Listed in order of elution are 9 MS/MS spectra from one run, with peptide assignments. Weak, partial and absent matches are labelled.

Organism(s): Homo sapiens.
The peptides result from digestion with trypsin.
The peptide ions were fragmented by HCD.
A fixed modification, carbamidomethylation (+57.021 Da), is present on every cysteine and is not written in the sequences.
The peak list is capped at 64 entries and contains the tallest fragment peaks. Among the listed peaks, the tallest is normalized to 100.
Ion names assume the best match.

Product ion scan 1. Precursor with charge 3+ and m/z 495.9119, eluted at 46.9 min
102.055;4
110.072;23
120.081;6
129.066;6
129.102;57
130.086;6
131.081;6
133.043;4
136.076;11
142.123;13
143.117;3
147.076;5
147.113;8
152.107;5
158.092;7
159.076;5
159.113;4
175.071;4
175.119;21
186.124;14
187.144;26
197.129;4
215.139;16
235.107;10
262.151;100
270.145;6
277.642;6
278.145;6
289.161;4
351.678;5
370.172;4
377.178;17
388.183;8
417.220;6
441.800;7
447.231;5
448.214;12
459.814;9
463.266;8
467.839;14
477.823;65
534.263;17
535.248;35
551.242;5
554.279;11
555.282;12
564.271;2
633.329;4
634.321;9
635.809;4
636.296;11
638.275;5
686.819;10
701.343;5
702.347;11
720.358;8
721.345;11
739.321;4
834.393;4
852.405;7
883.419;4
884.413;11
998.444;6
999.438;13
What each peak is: 131.08 -> int(SA-CO), 136.08 -> imm(Y), 158.09 -> y1-NH3, 159.08 -> int(SA), 175.12 -> y1, 186.12 -> int(GK), 187.14 -> a2, 197.13 -> b2-H2O, 215.14 -> b2, 262.15 -> y2, 377.18 -> y3, 388.18 -> int(SGKD), 448.21 -> y4, 535.25 -> y5, 555.28 -> b11++, 564.27 -> y10++, 634.32 -> y6, 636.30 -> y12++, 686.82 -> y13++, 721.35 -> y7, 834.39 -> b8-H2O, 852.41 -> b8, 884.41 -> y8, 999.44 -> y9
Suggested sequence: ITSGKDYSVSAN(deam)SR [99%]
Source protein: L-lactate dehydrogenase C chain (LDHC, P07864)

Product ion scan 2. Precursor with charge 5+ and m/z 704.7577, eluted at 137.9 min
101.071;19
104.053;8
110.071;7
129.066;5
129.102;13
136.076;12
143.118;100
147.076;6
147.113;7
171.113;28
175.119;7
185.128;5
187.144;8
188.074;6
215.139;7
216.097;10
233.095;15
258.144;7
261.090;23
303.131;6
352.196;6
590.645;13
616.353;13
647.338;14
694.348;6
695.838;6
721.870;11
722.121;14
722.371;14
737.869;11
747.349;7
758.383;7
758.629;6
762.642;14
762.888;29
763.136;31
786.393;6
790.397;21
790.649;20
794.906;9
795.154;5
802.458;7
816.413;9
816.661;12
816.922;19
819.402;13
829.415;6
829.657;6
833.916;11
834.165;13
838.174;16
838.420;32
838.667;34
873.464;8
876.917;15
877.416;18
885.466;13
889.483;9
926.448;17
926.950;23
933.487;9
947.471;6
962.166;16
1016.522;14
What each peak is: 101.07 -> imm(Q), 110.07 -> imm(H), 136.08 -> imm(Y), 143.12 -> a2, 171.11 -> b2, 175.12 -> y1, 216.10 -> int(SGA), 258.14 -> b3, 303.13 -> int(SSQ), 352.20 -> y7++, 590.65 -> y17+++, 616.35 -> y6, 758.38 -> b20+++, 802.46 -> y8, 885.47 -> y17++, 889.48 -> y9, 962.17 -> y26+++, 1016.52 -> y27+++
Suggested sequence: GISSQYSNTEERLWVHGLSKEQTSVSGAQKGR [90%]
Source protein: Semenogelin-1 (SEMG1, P04279)

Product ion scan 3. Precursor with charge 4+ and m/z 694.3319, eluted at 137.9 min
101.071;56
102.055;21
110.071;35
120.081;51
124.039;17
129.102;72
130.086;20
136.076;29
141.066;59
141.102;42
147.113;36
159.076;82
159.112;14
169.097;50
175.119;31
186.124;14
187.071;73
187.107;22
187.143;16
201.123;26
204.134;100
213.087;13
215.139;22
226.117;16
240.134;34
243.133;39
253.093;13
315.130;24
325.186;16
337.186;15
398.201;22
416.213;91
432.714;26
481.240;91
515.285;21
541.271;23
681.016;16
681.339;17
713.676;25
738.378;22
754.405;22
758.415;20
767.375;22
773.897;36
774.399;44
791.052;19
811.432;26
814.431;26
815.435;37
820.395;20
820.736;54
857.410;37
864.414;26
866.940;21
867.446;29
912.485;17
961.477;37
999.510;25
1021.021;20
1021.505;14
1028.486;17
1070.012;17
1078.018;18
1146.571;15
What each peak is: 101.07 -> imm(Q), 102.06 -> imm(E), 110.07 -> imm(H), 120.08 -> imm(F), 129.10 -> y1-H2O, 130.09 -> y1-NH3, 136.08 -> imm(Y), 147.11 -> y1, 159.08 -> a2, 186.12 -> y2-H2O, 187.07 -> b2, 187.11 -> y2-NH3, 204.13 -> y2, 315.13 -> b3, 398.20 -> y4-H2O, 416.21 -> y4, 515.29 -> y5, 738.38 -> y13++, 773.90 -> y14++, 774.40 -> y14++ isotope, 814.43 -> y15-H2O++, 820.74 -> y22+++, 866.94 -> y16++, 867.45 -> y16++ isotope
Suggested sequence: GEQAQ(deam)DHFQSVASQSYRPLEVPDGK [40%]; or GEQAQDHFQ(deam)SVASQSYRPLEVPDGK [40%]; or GEQAQDHFQSVASQSYRPLEVPDGK via the M+1 peak [5%]
Source protein: Stabilizer of axonemal microtubules 4 (SAXO4, Q7Z5V6)

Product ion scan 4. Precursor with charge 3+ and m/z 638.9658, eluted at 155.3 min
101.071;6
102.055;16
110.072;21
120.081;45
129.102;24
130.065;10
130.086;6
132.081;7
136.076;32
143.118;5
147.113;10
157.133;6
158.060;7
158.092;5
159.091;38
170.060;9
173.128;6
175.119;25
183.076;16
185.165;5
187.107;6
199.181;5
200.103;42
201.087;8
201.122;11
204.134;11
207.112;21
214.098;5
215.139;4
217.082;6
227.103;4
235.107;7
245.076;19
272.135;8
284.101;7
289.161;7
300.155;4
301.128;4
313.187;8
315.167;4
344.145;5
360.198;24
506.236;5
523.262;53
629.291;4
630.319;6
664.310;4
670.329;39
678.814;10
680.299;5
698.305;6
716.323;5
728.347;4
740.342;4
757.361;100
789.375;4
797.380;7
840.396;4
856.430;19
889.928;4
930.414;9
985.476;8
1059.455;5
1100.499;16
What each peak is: 101.07 -> imm(Q), 102.06 -> imm(E), 120.08 -> imm(F), 136.08 -> imm(Y), 158.09 -> y1-NH3, 175.12 -> y1, 183.08 -> b2-NH3, 187.11 -> int(SV), 200.10 -> b2, 207.11 -> int(SF-CO), 217.08 -> int(DE-CO), 235.11 -> int(SF), 245.08 -> int(DE), 272.14 -> y2-NH3, 289.16 -> y2, 313.19 -> b3, 344.15 -> int(VDE), 360.20 -> y3, 506.24 -> y4-NH3, 523.26 -> y4, 629.29 -> b7, 670.33 -> y5, 698.31 -> b8-H2O, 716.32 -> b8, 740.34 -> y6-NH3, 757.36 -> y6, 797.38 -> b9-H2O, 856.43 -> y7, 930.41 -> b10, 985.48 -> y8, 1059.46 -> b11, 1100.50 -> y9
Suggested sequence: AQLGN(deam)GSSVDEVSFYANR [99%]
Source protein: A-kinase anchor protein 3 (AKAP3, O75969)

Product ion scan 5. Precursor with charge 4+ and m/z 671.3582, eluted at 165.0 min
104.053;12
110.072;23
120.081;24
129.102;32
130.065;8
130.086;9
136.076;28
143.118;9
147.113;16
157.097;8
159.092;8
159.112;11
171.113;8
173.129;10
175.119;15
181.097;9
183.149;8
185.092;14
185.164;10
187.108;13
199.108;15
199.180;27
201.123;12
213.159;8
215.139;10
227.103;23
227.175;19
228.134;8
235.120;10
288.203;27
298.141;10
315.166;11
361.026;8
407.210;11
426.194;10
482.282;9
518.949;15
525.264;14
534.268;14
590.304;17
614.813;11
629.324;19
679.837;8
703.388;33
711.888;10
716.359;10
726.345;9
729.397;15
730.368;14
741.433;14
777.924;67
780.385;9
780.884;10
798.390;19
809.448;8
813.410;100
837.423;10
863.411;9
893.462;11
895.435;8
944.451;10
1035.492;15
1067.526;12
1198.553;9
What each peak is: 110.07 -> imm(H), 175.12 -> y1, 235.12 -> b2, 288.20 -> y2, 298.14 -> int(PEA), 426.19 -> int(PEAQ), 482.28 -> y4, 518.95 -> y14+++, 590.30 -> b6, 703.39 -> b7, 726.35 -> y6, 729.40 -> y13++, 777.92 -> y14++, 863.41 -> y7, 1035.49 -> y9
Suggested sequence: HPGIANLPEAQPPILVTAHEDGHLR [90%]
Source protein: WD repeat-containing protein 64 (WDR64, B1ANS9)

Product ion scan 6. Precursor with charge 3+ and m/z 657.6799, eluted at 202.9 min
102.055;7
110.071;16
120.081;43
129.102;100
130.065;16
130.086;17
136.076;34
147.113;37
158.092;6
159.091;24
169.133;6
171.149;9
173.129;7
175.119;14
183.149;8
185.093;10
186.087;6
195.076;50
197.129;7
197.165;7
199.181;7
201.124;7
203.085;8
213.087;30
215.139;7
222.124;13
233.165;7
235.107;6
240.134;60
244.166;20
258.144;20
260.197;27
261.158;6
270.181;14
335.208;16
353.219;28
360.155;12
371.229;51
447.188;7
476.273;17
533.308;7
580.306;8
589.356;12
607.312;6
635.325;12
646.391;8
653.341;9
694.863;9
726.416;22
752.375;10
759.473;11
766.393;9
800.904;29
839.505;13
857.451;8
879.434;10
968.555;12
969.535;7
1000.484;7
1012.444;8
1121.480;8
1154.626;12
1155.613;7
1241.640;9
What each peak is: 102.06 -> a1, 110.07 -> imm(H), 120.08 -> imm(F), 129.10 -> y1-H2O, 130.09 -> y1-NH3, 147.11 -> y1, 159.09 -> imm(W), 173.13 -> int(IS-CO), 185.09 -> int(PD-CO), 201.12 -> int(IS), 213.09 -> int(PD), 235.11 -> int(FS), 240.13 -> b2-H2O, 258.14 -> b2, 260.20 -> y2, 353.22 -> b3-H2O, 360.16 -> int(PDF), 371.23 -> b3, 447.19 -> int(PDFS), 476.27 -> y4, 589.36 -> y5, 694.86 -> y11++, 726.42 -> y6, 752.38 -> y12++, 800.90 -> y13++, 839.51 -> y7, 857.45 -> y14++, 968.56 -> y8, 1154.63 -> y9, 1241.64 -> y10
Suggested sequence: EKLPDFSWELHISELK [99%]
Source protein: Armadillo repeat-containing protein 3 (ARMC3, Q5W041)

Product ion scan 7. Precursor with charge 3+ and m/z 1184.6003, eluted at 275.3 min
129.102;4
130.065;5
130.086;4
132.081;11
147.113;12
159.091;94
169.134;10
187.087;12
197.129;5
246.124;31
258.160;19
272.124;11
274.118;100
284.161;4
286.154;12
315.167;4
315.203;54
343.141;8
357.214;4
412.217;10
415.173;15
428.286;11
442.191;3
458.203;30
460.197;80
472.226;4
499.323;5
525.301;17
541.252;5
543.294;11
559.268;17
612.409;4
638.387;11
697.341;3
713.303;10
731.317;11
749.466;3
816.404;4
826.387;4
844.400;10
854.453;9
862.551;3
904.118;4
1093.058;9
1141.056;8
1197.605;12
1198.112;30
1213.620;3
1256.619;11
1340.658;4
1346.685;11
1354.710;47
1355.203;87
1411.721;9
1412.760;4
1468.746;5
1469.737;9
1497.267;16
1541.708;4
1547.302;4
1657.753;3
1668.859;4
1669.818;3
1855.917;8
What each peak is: 129.10 -> y1-H2O, 130.09 -> y1-NH3, 147.11 -> y1, 159.09 -> imm(W), 169.13 -> int(PV-CO), 197.13 -> int(PV), 246.12 -> a2, 258.16 -> int(WV-CO), 272.12 -> int(VGD), 274.12 -> b2, 284.16 -> int(PVS), 286.15 -> int(WV), 315.17 -> int(VSGA), 315.20 -> y3, 412.22 -> int(PVSGA), 428.29 -> y4, 442.19 -> b3-H2O, 458.20 -> int(WVGD), 460.20 -> b3, 499.32 -> y5, 525.30 -> int(PVSGAL), 541.25 -> b4-H2O, 559.27 -> b4, 612.41 -> y6, 713.30 -> b6-H2O, 731.32 -> b6, 749.47 -> y7, 816.40 -> a7, 826.39 -> b7-H2O, 844.40 -> b7, 862.55 -> y8, 1354.71 -> y25++, 1355.20 -> y25++ isotope, 1468.75 -> y27++, 1497.27 -> y28++, 1668.86 -> y15
Suggested sequence: SWWVGDIPVSGALLTDWSDDTMKELHLAIPAK [90%]
Source protein: Izumo sperm-egg fusion protein 4 (IZUMO4, Q1ZYL8)

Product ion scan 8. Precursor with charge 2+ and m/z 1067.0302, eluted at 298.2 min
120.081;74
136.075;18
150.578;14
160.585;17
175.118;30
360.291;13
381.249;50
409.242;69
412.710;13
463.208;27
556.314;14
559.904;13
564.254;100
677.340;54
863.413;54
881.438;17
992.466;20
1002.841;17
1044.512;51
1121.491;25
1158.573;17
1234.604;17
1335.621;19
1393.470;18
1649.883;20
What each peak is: 120.08 -> imm(F), 175.12 -> y1, 381.25 -> a4, 409.24 -> b4, 463.21 -> y3, 556.31 -> b5, 564.25 -> y4, 677.34 -> y5, 863.41 -> y6, 881.44 -> b8-H2O, 992.47 -> y7, 1121.49 -> y8, 1234.60 -> y9, 1335.62 -> y10
Suggested sequence: (pyro)-QLALFNQTLEEWLTCQR [99%]
Source protein: Dynein axonemal heavy chain 6 (DNAH6, Q9C0G6)

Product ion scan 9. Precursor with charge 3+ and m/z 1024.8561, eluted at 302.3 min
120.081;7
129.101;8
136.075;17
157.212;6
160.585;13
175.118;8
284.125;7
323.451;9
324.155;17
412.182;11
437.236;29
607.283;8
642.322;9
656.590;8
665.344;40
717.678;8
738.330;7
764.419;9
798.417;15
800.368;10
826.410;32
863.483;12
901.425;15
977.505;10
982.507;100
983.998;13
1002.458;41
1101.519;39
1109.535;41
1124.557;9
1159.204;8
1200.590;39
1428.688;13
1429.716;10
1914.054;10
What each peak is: 175.12 -> y1, 324.16 -> int(PPE), 412.18 -> int(PADQ), 437.24 -> int(PPEL), 607.28 -> int(PWPPE), 665.34 -> int(PPELVE), 800.37 -> y6, 826.41 -> b8, 901.43 -> y7, 982.51 -> y17++, 1002.46 -> y8, 1101.52 -> y9, 1109.54 -> b10, 1200.59 -> y10, 1428.69 -> y12
Suggested sequence: MPADQLGLPWPPELVEVVVTTMELHDR [90%]
Source protein: Serine/threonine kinase-like domain-containing protein STKLD1 (STKLD1, Q8NE28)